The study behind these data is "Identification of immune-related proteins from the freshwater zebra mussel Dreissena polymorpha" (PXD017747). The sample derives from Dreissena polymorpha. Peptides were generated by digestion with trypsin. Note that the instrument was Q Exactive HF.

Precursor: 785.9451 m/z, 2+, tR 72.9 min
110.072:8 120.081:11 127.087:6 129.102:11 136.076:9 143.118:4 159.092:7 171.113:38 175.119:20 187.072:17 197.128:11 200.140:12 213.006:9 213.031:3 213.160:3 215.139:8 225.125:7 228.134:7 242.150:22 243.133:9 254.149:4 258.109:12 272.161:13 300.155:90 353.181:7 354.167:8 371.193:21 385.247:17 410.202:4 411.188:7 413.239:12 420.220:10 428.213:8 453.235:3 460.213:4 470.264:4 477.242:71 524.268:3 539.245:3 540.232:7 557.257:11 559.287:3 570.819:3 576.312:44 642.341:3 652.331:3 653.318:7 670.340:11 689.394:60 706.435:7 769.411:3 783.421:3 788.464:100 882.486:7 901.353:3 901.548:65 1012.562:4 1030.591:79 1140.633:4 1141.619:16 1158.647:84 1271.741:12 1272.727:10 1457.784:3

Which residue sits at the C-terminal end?
R (arginine).

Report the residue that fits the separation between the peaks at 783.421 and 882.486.
The observed gap, 99.065, agrees with the residue mass of valine (V), 99.068.

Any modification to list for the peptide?
No, none to report.

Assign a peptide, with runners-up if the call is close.
IGEIQEIVLVGGSTR
Posterior probability: 99%
Close rivals: none

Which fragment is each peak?
a2 = 143.12, b2 = 171.11, y1 = 175.12, int GE = 187.07, int IV = 213.16, int EI-CO = 215.14, int EI-H2O = 225.13, int IQ = 242.15, int EI = 243.13, int QE = 258.11, a3 = 272.16, b3 = 300.16, int EIQ-H2O = 353.18, int EIQ = 371.19, a4 = 385.25, b4 = 413.24, y4 = 420.22, int GEIQ = 428.21, y5-NH3 = 460.21, int QEIV = 470.26, y5 = 477.24, b5-NH3 = 524.27, y6-NH3 = 559.29, y11-H2O 2+ = 570.82, y6 = 576.31, a6 = 642.34, b6-H2O = 652.33, b6-NH3 = 653.32, b6 = 670.34, y7 = 689.39, b7 = 783.42, y8 = 788.46, b8 = 882.49, y9 = 901.55, y10 = 1030.59, y11-H2O = 1140.63, y11-NH3 = 1141.62, y11 = 1158.65, y12 = 1271.74, y14 = 1457.78

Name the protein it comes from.
Uncharacterized protein (DPMN_156142, A0A9D4FP92), residues 413 to 427.